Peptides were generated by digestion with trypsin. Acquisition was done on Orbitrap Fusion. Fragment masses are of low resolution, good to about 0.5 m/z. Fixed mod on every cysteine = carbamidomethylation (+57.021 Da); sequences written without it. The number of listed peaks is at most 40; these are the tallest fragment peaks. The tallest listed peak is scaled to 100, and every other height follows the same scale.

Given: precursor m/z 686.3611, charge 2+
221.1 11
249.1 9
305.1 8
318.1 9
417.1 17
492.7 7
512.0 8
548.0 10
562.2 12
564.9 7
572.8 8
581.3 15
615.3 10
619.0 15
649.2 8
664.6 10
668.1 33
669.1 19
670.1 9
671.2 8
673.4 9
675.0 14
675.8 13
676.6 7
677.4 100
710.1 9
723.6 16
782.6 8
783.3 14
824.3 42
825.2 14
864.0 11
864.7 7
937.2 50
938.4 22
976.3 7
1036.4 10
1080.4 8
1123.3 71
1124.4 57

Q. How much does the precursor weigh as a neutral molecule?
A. Neutral mass = 2 × (m/z − 1.00728) = 1370.708 Da.

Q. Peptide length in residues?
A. A total of 12 residues.

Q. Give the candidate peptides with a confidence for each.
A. TFSVLNEYLASK 99%

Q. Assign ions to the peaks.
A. 221.1 = a2; 249.1 = b2; 305.1 = y3; 318.1 = b3-H2O; 417.1 = b4-H2O; 548.0 = b5; 562.2 = y10++; 581.3 = y5; 677.4 = p-H2O++; 710.1 = y6; 824.3 = y7; 825.2 = y7 13C; 937.2 = y8; 938.4 = y8 13C; 1036.4 = y9; 1123.3 = y10; 1124.4 = y10 13C

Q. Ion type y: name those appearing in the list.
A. y3, y5, y6, y7, y8, y9 and y10.

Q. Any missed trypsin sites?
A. None present.

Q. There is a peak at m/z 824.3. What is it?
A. The peak at m/z 824.3 is y7: the last 7 residues (NEYLASK), charge 1+.

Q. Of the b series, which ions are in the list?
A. b2 and b5.